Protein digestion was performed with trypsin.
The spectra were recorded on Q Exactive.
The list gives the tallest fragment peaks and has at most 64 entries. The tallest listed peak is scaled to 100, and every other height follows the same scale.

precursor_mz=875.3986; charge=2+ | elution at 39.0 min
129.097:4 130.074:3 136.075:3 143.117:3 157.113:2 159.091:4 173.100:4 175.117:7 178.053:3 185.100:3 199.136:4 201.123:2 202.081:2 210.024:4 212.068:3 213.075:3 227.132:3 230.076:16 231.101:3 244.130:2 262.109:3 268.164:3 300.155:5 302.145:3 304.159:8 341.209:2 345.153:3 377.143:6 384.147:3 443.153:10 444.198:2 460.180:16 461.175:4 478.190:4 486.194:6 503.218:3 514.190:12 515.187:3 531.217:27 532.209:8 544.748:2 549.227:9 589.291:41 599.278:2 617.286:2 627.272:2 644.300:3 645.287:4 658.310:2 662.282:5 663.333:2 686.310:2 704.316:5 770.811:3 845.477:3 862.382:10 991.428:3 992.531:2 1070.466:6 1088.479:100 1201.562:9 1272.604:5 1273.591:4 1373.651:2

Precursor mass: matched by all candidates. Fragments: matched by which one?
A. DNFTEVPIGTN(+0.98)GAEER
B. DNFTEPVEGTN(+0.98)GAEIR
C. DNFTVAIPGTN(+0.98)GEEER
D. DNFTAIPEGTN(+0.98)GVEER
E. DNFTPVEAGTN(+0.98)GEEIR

DNFTAIPEGTN(+0.98)GVEER, candidate D. How many b and y ions does each candidate match? 7 for A, 6 for B, 7 for C, 15 for D and 6 for E.

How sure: 99%
Ion assignments: 175.117 = y1; 202.081 = a2; 212.068 = b2-H2O; 230.076 = b2; 304.159 = y2; 377.143 = b3; 460.180 = b4-H2O; 478.190 = b4; 531.217 = b5-H2O; 544.748 = y10(2+); 549.227 = b5; 589.291 = y5; 644.300 = b6-H2O; 645.287 = b6-NH3; 686.310 = y6-H2O; 704.316 = y6; 862.382 = y8; 991.428 = y9; 1070.466 = y10-H2O; 1088.479 = y10; 1201.562 = y11; 1272.604 = y12; 1373.651 = y13